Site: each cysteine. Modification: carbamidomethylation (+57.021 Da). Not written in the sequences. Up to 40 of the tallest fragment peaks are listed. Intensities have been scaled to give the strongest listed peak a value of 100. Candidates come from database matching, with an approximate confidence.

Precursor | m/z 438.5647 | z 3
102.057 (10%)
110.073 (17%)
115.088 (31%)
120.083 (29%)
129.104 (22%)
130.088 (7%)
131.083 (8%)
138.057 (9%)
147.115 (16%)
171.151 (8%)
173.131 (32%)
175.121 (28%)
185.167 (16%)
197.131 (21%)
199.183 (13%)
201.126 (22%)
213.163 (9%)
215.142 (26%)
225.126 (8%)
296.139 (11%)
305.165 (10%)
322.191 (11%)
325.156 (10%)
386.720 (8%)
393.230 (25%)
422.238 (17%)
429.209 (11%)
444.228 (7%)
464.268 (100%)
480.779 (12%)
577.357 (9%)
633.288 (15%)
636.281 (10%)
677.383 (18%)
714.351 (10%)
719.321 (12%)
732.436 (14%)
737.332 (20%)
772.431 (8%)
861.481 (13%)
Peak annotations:
y1	175.121
y2	322.191
y3	393.230
y4	464.268
y5	577.357
b3	296.139
b6	636.281
b7	737.332
y2-NH3	305.165
b7-H2O	719.321
a2	131.083
int TL-H2O	197.131
int TL	215.142
immonium E	102.057
immonium H	110.073
immonium F	120.083
Proposed sequence: GTHPENTLAAFR (99%)
Elemental formula: C57H88N18O18
Calculated monoisotopic mass: 1312.6524 Da
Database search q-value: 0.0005
Precursor neutral mass: 1312.672 Da

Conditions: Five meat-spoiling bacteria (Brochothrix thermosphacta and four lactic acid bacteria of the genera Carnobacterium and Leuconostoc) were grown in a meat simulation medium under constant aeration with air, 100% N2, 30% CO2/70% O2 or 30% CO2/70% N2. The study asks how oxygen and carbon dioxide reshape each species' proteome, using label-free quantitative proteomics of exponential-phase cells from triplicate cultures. Sample conditions: material: bacterial cells; medium: meat simulation medium; time: exponential growth phase. The enzyme used for digestion was trypsin. The measurements used Q Exactive HF-X as the mass spectrometer and HCD for fragmentation.